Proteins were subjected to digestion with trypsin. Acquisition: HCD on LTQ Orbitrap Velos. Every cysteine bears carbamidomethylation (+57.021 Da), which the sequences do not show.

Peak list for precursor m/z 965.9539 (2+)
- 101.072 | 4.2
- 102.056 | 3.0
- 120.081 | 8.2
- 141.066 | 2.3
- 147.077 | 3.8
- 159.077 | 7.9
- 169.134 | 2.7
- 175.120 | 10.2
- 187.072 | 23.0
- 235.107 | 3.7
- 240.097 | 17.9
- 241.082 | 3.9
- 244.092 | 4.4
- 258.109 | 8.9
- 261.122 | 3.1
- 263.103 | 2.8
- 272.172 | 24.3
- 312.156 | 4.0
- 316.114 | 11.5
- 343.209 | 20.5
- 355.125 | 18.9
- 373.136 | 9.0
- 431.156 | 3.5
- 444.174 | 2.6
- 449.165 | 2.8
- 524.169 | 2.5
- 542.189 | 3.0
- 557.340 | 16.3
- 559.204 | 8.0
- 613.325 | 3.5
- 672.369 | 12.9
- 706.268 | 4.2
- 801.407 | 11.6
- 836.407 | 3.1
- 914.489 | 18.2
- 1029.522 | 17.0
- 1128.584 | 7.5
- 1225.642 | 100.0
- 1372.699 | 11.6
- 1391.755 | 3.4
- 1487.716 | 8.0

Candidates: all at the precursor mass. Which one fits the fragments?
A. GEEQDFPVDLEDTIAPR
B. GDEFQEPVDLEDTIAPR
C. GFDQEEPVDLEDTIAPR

A, sequence GEEQDFPVDLEDTIAPR. b and y ion matches: 17 for A, 13 for B and 12 for C.

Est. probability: 99%
Explained peaks:
- immonium Q, 101.07
- immonium E, 102.06
- immonium F, 120.08
- a2, 159.08
- y1, 175.12
- b2, 187.07
- DF-CO internal, 235.11
- EQ-H2O internal, 240.10
- QD internal, 244.09
- EQ internal, 258.11
- DF internal, 263.10
- y2, 272.17
- PVD internal, 312.16
- b3, 316.11
- y3, 343.21
- EQD-H2O internal, 355.13
- EQD internal, 373.14
- b4, 444.17
- y5, 557.34
- b5, 559.20
- y11^2, 613.33
- y6, 672.37
- b6, 706.27
- y7, 801.41
- y8, 914.49
- y9, 1029.52
- y10, 1128.58
- y11, 1225.64
- y12, 1372.70